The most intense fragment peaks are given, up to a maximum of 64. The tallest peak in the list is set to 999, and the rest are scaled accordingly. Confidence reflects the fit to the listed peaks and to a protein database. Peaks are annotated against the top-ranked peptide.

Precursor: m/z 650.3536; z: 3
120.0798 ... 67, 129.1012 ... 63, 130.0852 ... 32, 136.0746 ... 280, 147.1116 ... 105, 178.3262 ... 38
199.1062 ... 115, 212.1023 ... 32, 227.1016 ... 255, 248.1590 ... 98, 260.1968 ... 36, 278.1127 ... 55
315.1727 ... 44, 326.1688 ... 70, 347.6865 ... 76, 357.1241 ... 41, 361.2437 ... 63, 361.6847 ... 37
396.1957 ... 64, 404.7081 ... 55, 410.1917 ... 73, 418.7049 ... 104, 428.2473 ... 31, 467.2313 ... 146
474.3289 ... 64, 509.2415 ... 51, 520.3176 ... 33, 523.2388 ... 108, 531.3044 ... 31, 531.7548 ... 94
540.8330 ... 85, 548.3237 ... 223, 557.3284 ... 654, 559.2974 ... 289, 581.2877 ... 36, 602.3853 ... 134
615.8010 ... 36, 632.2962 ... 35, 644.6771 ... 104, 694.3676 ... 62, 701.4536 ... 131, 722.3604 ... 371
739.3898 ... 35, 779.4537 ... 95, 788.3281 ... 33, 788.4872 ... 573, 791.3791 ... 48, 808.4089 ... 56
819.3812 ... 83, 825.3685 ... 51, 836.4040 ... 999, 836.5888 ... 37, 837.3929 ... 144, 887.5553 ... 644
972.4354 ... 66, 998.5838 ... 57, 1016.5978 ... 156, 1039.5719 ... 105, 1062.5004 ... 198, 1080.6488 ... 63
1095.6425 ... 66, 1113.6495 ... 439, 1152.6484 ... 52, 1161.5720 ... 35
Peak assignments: 120.0798 is Imm-F | 129.1012 is y1-H2O | 130.0852 is y1-NH3 | 136.0746 is Imm-Y | 147.1116 is y1 | 199.1062 is int PE-CO | 212.1023 is int NP | 227.1016 is int PE | 248.1590 is y2 | 278.1127 is int YN | 326.1688 is int PEV | 361.2437 is y3 | 361.6847 is b6++ | 410.1917 is b7-NH3++ | 418.7049 is b7++ | 428.2473 is int SVQI | 467.2313 is b8++ | 474.3289 is y4 | 523.2388 is b9-NH3++ | 531.3044 is a5 | 531.7548 is b9++ | 548.3237 is y10-H2O++ | 557.3284 is y10++ | 559.2974 is b5 | 581.2877 is b10++ | 602.3853 is y5 | 615.8010 is b11-H2O++ | 644.6771 is parent-NH3+++ | 694.3676 is a6 | 701.4536 is y6 | 722.3604 is b6 | 788.4872 is y7 | 808.4089 is a7 | 819.3812 is b7-NH3 | 836.4040 is b7 | 887.5553 is y8 | 998.5838 is y9-H2O | 1016.5978 is y9 | 1062.5004 is b9 | 1095.6425 is y10-H2O | 1113.6495 is y10 | 1161.5720 is b10
Likeliest peptide: SRAPFYNPEVSVQILTK
Assignment confidence: very high
Lower-ranked matches: none
Formula: C89H141N23O26; Monoisotopic mass: 1948.0418 Da; Mass error: -1.5 ppm; Bond coverage: 12 of 16; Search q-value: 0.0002; Precursor neutral mass: 1948.039 Da

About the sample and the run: Organisms in this study: Yarrowia lipolytica and Rhodotorula toruloides. Sample details: strain: IFO0880; material: cells; method: label-free data-dependent acquisition, Orbitrap Fusion Lumos. Enzyme: trypsin. Which fragmentation method? HCD.